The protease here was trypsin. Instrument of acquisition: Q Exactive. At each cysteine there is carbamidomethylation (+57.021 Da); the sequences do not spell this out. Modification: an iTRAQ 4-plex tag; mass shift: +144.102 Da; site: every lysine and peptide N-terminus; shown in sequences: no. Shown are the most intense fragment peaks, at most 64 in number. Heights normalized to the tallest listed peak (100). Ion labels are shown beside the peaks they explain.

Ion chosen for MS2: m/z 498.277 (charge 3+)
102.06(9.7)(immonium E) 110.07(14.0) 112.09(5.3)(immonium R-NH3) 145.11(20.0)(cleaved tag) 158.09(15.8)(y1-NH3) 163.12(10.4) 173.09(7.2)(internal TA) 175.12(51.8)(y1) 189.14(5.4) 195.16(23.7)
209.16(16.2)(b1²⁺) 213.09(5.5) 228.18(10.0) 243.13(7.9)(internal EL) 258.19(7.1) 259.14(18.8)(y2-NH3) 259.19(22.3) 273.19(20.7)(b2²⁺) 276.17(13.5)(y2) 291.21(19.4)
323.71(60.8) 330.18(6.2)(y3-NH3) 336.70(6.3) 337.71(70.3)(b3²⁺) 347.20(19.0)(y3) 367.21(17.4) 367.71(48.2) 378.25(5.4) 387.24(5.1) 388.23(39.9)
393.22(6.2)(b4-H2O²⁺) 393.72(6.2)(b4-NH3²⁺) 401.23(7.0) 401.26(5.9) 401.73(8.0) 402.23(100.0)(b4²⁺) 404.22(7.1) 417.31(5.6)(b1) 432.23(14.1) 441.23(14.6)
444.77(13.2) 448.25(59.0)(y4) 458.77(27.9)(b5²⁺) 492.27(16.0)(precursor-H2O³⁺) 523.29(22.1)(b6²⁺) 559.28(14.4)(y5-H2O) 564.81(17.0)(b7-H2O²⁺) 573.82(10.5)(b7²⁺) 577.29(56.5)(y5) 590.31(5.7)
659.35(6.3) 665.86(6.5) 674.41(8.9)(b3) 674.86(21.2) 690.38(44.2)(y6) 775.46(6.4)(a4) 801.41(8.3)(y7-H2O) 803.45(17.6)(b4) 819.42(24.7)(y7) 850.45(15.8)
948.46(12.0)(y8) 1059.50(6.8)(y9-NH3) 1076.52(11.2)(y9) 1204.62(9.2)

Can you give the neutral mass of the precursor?
Computed: 1491.809 Da. Method: (m/z − 1.00728) × 3.

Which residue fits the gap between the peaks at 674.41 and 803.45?
A gap of 129.04 fits glutamate (E), residue mass 129.04.

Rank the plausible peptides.
KQEELETATR, probability 99%

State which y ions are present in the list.
y1, y2, y3, y4, y5, y6, y7, y8 and y9.

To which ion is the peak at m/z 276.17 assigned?
The peak at m/z 276.17 belongs to y2, i.e. the last 2 residues (TR), charge 1+.